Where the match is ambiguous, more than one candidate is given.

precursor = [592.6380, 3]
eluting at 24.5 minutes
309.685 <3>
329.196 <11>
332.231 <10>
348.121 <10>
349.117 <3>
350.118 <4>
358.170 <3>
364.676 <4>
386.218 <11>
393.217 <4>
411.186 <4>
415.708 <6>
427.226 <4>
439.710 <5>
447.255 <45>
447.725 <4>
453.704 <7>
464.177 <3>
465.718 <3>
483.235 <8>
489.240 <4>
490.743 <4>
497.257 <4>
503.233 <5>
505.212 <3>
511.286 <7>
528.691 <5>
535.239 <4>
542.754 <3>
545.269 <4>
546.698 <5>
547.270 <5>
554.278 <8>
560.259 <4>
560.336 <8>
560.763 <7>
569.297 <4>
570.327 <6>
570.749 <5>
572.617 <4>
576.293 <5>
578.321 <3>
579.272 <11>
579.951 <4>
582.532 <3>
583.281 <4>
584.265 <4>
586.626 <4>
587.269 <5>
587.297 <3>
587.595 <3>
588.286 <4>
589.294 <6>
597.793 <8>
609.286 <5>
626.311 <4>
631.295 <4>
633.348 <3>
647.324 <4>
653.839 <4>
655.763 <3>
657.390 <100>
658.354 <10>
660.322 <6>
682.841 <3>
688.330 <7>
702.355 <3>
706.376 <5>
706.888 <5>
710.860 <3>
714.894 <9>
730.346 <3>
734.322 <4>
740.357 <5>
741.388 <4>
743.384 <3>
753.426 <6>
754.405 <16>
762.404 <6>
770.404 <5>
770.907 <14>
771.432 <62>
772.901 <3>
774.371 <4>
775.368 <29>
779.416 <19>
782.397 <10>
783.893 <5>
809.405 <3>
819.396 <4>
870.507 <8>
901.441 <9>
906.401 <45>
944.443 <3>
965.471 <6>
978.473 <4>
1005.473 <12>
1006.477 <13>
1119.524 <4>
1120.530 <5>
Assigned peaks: 329.196: y6^2 | 332.231: y3 | 348.121: b3 | 386.218: y7^2 | 447.255: y4 | 453.704: b8^2 | 503.233: b9^2 | 511.286: internal PLN[+0.9840]GK | 560.259: b10^2 | 560.336: y5 | 586.626: precursor-H2O^3 | 589.294: b5 | 657.390: y6 | 658.354: y12^2 | 706.376: y13-NH3^2 | 714.894: y13^2 | 754.405: y7-NH3 | 770.404: y14-H2O^2 | 770.907: y14-NH3^2 | 771.432: y7 | 775.368: b7 | 779.416: y14^2 | 870.507: y8 | 906.401: b8 | 1005.473: b9 | 1006.477: b9 iso1 | 1119.524: b10 | 1120.530: b10 iso1
Peptide: SMELKGEMVNPLN[+0.9840]GKK
Assignment confidence: 0.30
Lower-ranked matches: another sequence or form, 0.70
Measured neutral mass: 1774.892 Da

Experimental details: The sample is from Flavobacterium sp. F52. Digestion enzyme: trypsin. What were the spectra measured on? Orbitrap Fusion.